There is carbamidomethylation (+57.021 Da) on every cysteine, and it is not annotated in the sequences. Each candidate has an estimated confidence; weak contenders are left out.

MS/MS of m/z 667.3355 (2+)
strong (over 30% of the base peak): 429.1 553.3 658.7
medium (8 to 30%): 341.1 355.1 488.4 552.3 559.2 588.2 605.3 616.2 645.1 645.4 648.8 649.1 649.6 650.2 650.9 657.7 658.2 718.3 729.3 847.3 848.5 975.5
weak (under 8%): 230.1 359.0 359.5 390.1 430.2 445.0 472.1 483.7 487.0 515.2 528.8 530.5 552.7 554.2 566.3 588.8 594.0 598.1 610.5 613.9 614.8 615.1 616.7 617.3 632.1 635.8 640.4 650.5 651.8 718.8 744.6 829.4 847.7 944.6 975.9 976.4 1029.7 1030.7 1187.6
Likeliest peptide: TGAEKEISQNEK
Reliability: very high, 99%
Formula: C54H92N16O23
Theoretical neutral mass: 1332.6521 Da
Bond coverage: 7 of 11
Order not shown by the fragments: T1-A3, S8-Q9, N10-E11
Assigned peaks: 230.1 is b3, 341.1 is b4-H2O, 359.0 is b4, 390.1 is y3, 488.4 is y8++, 588.2 is y5-NH3 or y10++, 605.3 is y5, 616.2 is b6, 658.7 is precursor-H2O++, 718.3 is y6, 729.3 is b7, 829.4 is y7-H2O, 847.3 is y7, 975.5 is y8, 1187.6 is b11

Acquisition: The sample analysed here came from Arabidopsis thaliana. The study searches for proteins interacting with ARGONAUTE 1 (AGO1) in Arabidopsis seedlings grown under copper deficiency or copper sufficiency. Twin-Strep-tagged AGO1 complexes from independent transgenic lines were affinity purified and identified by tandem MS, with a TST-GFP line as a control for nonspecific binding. Experimental condition: strain: Col-0; material: seedlings; time: 12 days growth; extract: Strep-Tactin affinity purification of TST-AGO1 complexes. Proteolysis was carried out with trypsin. MS/MS on Orbitrap Fusion, fragmentation by CID. Fragment tolerance: 0.5 m/z.